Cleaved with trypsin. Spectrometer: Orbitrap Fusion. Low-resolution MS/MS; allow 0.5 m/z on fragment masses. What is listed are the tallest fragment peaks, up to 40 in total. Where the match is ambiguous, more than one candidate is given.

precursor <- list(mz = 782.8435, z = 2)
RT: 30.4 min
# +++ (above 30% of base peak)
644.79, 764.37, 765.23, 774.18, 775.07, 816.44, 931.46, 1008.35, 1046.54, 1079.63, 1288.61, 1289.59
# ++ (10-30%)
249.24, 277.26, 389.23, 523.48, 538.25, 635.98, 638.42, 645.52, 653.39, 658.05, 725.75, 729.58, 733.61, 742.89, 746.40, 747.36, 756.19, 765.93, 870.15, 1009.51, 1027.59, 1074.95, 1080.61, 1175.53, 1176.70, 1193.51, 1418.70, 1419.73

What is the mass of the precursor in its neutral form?
1563.672 Da, calculated as (m/z − 1.00728) × 2.

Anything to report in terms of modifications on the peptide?
No.

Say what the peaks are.
249.24 -> a2 | 277.26 -> b2 | 538.25 -> y4 | 635.98 -> y10-H2O++ | 644.79 -> y10++ | 653.39 -> y5 | 774.18 -> precursor-H2O++ | 816.44 -> y6 | 931.46 -> y7 | 1027.59 -> b8 | 1046.54 -> y8 | 1175.53 -> y9 | 1288.61 -> y10 | 1289.59 -> y10 isotope

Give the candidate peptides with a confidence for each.
1. YILEDDYDSEFR | 0.99

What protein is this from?
PLP-dependent aminotransferase family protein (PTZ04_18960, A0ABT5UWX4), residues 275 to 286; it is shared, with other genes numbering 2.

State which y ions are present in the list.
y4, y5, y6, y7, y8, y9 and y10.

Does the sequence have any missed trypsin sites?
Count: 0.

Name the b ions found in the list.
b2 and b8.